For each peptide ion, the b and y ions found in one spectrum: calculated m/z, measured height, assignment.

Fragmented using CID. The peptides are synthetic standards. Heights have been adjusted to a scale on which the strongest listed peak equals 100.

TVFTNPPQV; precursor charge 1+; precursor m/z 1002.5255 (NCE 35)
mz:343.198 int:5 [y3]; mz:348.192 int:1 [b3]; mz:440.250 int:100 [y4]; mz:554.293 int:8 [y5]; mz:563.282 int:1 [b5]; mz:655.341 int:3 [y6]; mz:660.335 int:4 [b6]; mz:757.388 int:2 [b7]
mz:802.409 int:13 [y7]; mz:885.446 int:10 [b8]; mz:901.478 int:1 [y8]

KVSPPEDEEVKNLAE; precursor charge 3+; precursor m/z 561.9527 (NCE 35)
mz:219.098 int:3 [y2]; mz:228.171 int:1 [b2]; mz:255.158 int:1 [b5^2+]; mz:315.203 int:2 [b3]; mz:319.679 int:1 [b6^2+]; mz:332.182 int:1 [y3]; mz:337.198 int:1 [y6^2+]; mz:377.193 int:1 [b7^2+]
mz:401.719 int:1 [y7^2+]; mz:412.255 int:1 [b4]; mz:441.714 int:1 [b8^2+]; mz:446.225 int:1 [y4]; mz:466.240 int:1 [y8^2+]; mz:506.235 int:4 [b9^2+]; mz:509.308 int:1 [b5]; mz:523.754 int:1 [y9^2+]
mz:555.769 int:1 [b10^2+]; mz:574.320 int:3 [y5]; mz:588.275 int:1 [y10^2+]; mz:619.817 int:2 [b11^2+]; mz:636.801 int:1 [y11^2+]; mz:638.351 int:1 [b6]; mz:673.388 int:2 [y6]; mz:676.838 int:3 [b12^2+]
mz:685.328 int:2 [y12^2+]; mz:728.844 int:1 [y13^2+]; mz:733.380 int:30 [b13^2+]; mz:753.378 int:1 [b7]; mz:768.899 int:100 [b14^2+]; mz:778.378 int:2 [y14^2+]; mz:802.430 int:1 [y7]; mz:882.420 int:1 [b8]
mz:931.473 int:1 [y8]; mz:1011.463 int:1 [b9]; mz:1046.500 int:1 [y9]; mz:1110.531 int:1 [b10]; mz:1238.626 int:1 [b11]

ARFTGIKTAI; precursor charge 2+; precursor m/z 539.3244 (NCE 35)
mz:203.139 int:4 [y2]; mz:228.146 int:3 [b2]; mz:267.145 int:1 [b5^2+]; mz:273.186 int:1 [y5^2+]; mz:304.187 int:6 [y3]; mz:323.687 int:1 [b6^2+]; mz:352.221 int:1 [y7^2+]; mz:375.214 int:2 [b3]
mz:387.735 int:10 [b7^2+]; mz:432.282 int:15 [y4]; mz:438.259 int:73 [b8^2+]; mz:473.777 int:75 [b9^2+]; mz:476.262 int:6 [b4]; mz:503.806 int:1 [y9^2+]; mz:533.283 int:2 [b5]; mz:545.366 int:1 [y5]
mz:602.387 int:2 [y6]; mz:646.367 int:87 [b6]; mz:703.435 int:2 [y7]; mz:774.462 int:100 [b7]; mz:850.503 int:3 [y8]; mz:875.510 int:4 [b8]; mz:946.547 int:1 [b9]; mz:1006.604 int:1 [y9]

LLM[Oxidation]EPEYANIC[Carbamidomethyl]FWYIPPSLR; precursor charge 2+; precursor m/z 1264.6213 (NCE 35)
mz:374.211 int:1 [b3]; mz:472.288 int:1 [y4]; mz:503.253 int:1 [b4]; mz:569.341 int:100 [y5]; mz:669.837 int:1 [y10^2+]; mz:682.425 int:10 [y6]; mz:729.349 int:2 [b6]; mz:783.400 int:1 [y12^2+]
mz:818.919 int:3 [y13^2+]; mz:845.488 int:9 [y7]; mz:892.412 int:5 [b7]; mz:900.451 int:6 [y14^2+]; mz:963.449 int:11 [b8]; mz:1013.498 int:4 [y16^2+]; mz:1031.567 int:8 [y8]; mz:1077.492 int:1 [b9]
mz:1078.020 int:1 [y17^2+]; mz:1151.537 int:5 [y18^2+]; mz:1178.636 int:2 [y9]; mz:1190.576 int:15 [b10]; mz:1208.079 int:2 [y19^2+]; mz:1338.666 int:21 [y10]; mz:1350.607 int:1 [b11]; mz:1451.750 int:1 [y11]
mz:1497.675 int:3 [b12]; mz:1565.793 int:8 [y12]; mz:1636.830 int:3 [y13]; mz:1683.755 int:4 [b13]; mz:1799.894 int:3 [y14]; mz:1846.818 int:10 [b14]; mz:1959.902 int:57 [b15]

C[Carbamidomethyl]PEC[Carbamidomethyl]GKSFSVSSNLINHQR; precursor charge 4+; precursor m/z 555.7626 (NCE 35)
mz:175.119 int:3 [y1]; mz:220.622 int:1 [y3^2+]; mz:223.126 int:1 [y5^3+]; mz:258.091 int:2 [b2]; mz:260.821 int:3 [y6^3+]; mz:277.643 int:3 [y4^2+]; mz:298.835 int:1 [y7^3+]; mz:303.178 int:9 [y2]
mz:334.185 int:3 [y5^2+]; mz:356.856 int:2 [y9^3+]; mz:366.644 int:4 [b6^2+]; mz:387.133 int:7 [b3]; mz:390.727 int:3 [y6^2+]; mz:410.160 int:3 [b7^2+]; mz:418.890 int:3 [y11^3+]; mz:440.236 int:13 [y3]
mz:447.749 int:5 [y7^2+]; mz:467.913 int:3 [y12^3+]; mz:483.694 int:17 [b8^2+]; mz:491.265 int:26 [y8^2+]; mz:496.923 int:4 [y13^3+]; mz:527.210 int:9 [b9^2+]; mz:534.781 int:59 [y9^2+]; mz:539.622 int:8 [y14^3+]
mz:547.164 int:100 [b4]; mz:554.279 int:1 [y4]; mz:584.315 int:19 [y10^2+]; mz:604.185 int:4 [b5]; mz:611.972 int:22 [y16^3+]; mz:620.260 int:6 [b11^2+]; mz:627.831 int:55 [y11^2+]; mz:639.958 int:3 [b17^3+]
mz:654.987 int:16 [y17^3+]; mz:663.776 int:4 [b12^2+]; mz:667.363 int:19 [y5]; mz:687.337 int:26 [y18^3+]; mz:701.365 int:16 [y12^2+]; mz:720.798 int:14 [b13^2+]; mz:732.280 int:11 [b6]; mz:744.881 int:26 [y13^2+]
mz:777.340 int:18 [b14^2+]; mz:780.448 int:4 [y6]; mz:819.312 int:2 [b7]; mz:833.882 int:1 [b15^2+]; mz:837.440 int:2 [y15^2+]; mz:890.903 int:2 [b16^2+]; mz:894.490 int:2 [y7]; mz:966.381 int:2 [b8]
mz:981.522 int:1 [y8]; mz:1053.413 int:1 [b9]; mz:1068.554 int:1 [y9]; mz:1152.481 int:1 [b10]; mz:1167.623 int:1 [y10]; mz:1239.513 int:1 [b11]

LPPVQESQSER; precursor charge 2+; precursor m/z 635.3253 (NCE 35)
mz:211.144 int:4 [b2]; mz:304.162 int:1 [y2]; mz:308.197 int:1 [b3]; mz:368.167 int:1 [y6^2+]; mz:391.194 int:2 [y3]; mz:407.265 int:3 [b4]; mz:432.196 int:1 [y7^2+]; mz:481.731 int:1 [y8^2+]
mz:519.252 int:2 [y4]; mz:530.257 int:29 [y9^2+]; mz:535.324 int:4 [b5]; mz:578.783 int:100 [y10^2+]; mz:606.284 int:7 [y5]; mz:664.366 int:4 [b6]; mz:735.327 int:8 [y6]; mz:751.398 int:1 [b7]
mz:863.385 int:11 [y7]; mz:879.457 int:2 [b8]; mz:962.454 int:3 [y8]; mz:966.489 int:1 [b9]; mz:1059.506 int:56 [y9]; mz:1095.532 int:1 [b10]; mz:1156.559 int:1 [y10]

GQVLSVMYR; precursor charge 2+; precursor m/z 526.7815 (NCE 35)
mz:175.119 int:2 [y1]; mz:186.087 int:31 [b2]; mz:285.156 int:39 [b3]; mz:328.165 int:1 [y5^2+]; mz:338.182 int:19 [y2]; mz:384.707 int:1 [y6^2+]; mz:398.240 int:29 [b4]; mz:434.241 int:3 [y7^2+]
mz:469.223 int:27 [y3]; mz:485.272 int:14 [b5]; mz:498.271 int:19 [y8^2+]; mz:568.291 int:22 [y4]; mz:584.340 int:13 [b6]; mz:655.323 int:70 [y5]; mz:715.381 int:9 [b7]; mz:768.407 int:100 [y6]
mz:867.476 int:62 [y7]; mz:878.444 int:5 [b8]; mz:995.534 int:1 [y8]

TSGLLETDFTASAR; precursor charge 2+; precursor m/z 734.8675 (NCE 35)
mz:246.108 int:6 [b3]; mz:246.156 int:6 [y2]; mz:333.188 int:10 [y3]; mz:359.193 int:11 [b4]; mz:384.188 int:1 [y7^2+]; mz:404.225 int:12 [y4]; mz:472.277 int:18 [b5]; mz:499.233 int:1 [y9^2+]
mz:505.273 int:16 [y5]; mz:555.775 int:4 [y10^2+]; mz:601.319 int:14 [b6]; mz:612.317 int:2 [y11^2+]; mz:640.828 int:7 [y12^2+]; mz:652.341 int:21 [y6]; mz:684.344 int:9 [y13^2+]; mz:702.367 int:6 [b7]
mz:767.368 int:30 [y7]; mz:817.394 int:10 [b8]; mz:868.416 int:75 [y8]; mz:964.462 int:6 [b9]; mz:997.458 int:100 [y9]; mz:1065.510 int:6 [b10]; mz:1110.543 int:60 [y10]; mz:1136.547 int:5 [b11]
mz:1223.579 int:5 [b12]; mz:1223.627 int:5 [y11]; mz:1280.648 int:4 [y12]; mz:1294.616 int:1 [b13]; mz:1367.680 int:1 [y13]